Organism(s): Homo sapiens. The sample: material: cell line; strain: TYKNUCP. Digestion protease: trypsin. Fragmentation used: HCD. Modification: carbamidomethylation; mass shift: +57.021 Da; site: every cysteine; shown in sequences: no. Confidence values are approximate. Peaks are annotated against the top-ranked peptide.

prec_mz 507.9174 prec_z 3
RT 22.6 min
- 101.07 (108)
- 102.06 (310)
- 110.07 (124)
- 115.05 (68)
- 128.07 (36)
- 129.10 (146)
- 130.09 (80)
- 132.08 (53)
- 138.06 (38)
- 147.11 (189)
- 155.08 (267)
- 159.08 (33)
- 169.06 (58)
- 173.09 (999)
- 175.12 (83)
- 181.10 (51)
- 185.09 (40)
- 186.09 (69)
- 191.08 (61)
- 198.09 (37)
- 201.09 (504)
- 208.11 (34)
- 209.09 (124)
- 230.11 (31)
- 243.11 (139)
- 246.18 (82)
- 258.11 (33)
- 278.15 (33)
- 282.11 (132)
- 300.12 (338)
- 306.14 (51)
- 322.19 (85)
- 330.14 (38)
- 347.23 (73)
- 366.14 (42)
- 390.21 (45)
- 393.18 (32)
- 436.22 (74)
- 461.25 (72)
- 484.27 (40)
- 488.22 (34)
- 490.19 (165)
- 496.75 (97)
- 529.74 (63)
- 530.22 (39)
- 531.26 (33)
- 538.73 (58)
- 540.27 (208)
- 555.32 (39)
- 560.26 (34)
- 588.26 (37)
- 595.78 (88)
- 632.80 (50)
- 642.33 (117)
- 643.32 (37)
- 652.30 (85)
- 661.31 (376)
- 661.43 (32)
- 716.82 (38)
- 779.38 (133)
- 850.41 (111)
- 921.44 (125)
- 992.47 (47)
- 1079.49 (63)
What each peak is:
imm Q: 101.07
imm E: 102.06
imm H: 110.07
y1-H2O: 129.10
y1-NH3: 130.09
y1: 147.11
a2: 173.09
b2: 201.09
a3: 230.11
int. GGQ: 243.11
y2: 246.18
b3: 258.11
int. GGQS: 330.14
y3: 347.23
y7++: 390.21
y9++: 461.25
b6: 530.22
y5: 555.32
b13++: 588.26
First choice: AEGGQSAAAHSAHTVK 99%
Mods: none; Chemical formula: C62H100N22O23; Calculated monoisotopic mass: 1520.7332 Da; Error: -1.8 ppm; Share of listed intensity explained: 44%; Bond coverage: 9 of 15; Protein match: Deubiquitinating protein VCPIP1 (VCPIP1, Q96JH7); Position in protein: 855-870; Protein's organism: Homo sapiens; Observed mass: 1520.730 Da